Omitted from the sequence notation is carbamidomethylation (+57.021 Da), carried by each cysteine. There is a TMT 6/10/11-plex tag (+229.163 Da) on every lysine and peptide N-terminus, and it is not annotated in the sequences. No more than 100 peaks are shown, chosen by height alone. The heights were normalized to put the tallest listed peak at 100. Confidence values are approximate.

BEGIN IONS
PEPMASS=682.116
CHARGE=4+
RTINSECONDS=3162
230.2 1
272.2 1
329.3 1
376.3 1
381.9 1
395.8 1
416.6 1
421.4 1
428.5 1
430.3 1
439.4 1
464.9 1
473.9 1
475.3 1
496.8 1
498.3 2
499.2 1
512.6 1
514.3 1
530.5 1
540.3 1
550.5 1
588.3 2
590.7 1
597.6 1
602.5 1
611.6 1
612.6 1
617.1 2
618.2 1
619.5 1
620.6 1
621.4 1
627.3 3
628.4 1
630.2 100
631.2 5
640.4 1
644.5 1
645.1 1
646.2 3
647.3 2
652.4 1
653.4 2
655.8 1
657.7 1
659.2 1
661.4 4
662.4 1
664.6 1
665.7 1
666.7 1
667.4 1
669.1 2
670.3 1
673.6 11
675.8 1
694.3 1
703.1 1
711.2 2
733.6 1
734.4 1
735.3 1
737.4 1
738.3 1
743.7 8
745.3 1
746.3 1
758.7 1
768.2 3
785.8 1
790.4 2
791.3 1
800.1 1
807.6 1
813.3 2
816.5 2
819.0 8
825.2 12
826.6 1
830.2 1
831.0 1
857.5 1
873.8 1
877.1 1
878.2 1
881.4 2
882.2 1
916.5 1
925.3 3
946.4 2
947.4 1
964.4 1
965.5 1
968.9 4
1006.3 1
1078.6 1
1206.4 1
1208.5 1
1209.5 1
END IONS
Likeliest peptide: VPSGGYSSINNVQNSHKPEPR
Confidence in the match: 99%
Elemental formula: C112[13C]8H191N33[15N]2O37
Fragment annotation:
  498.3 y4
  661.4 y9²⁺
  768.2 y11²⁺
  825.2 y12²⁺
  925.3 y14²⁺
  968.9 y15²⁺
  646.2 y15³⁺
  627.3 b5
  743.7 b17³⁺
  819.0 b19³⁺
  499.2 y4 M+1
  628.4 b5 M+1

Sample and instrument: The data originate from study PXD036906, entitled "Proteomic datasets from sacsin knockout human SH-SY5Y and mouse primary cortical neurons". Sample source (organism): Mus musculus. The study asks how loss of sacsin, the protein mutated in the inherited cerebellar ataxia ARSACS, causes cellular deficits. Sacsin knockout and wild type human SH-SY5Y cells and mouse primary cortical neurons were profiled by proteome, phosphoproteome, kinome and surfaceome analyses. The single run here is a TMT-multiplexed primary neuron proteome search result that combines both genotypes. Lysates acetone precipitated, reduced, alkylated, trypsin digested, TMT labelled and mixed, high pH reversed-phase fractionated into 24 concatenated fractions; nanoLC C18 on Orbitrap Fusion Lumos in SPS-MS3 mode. Digest: trypsin. For these spectra the fragmentation method was CID. Fragment masses are of low resolution, good to about 0.5 m/z.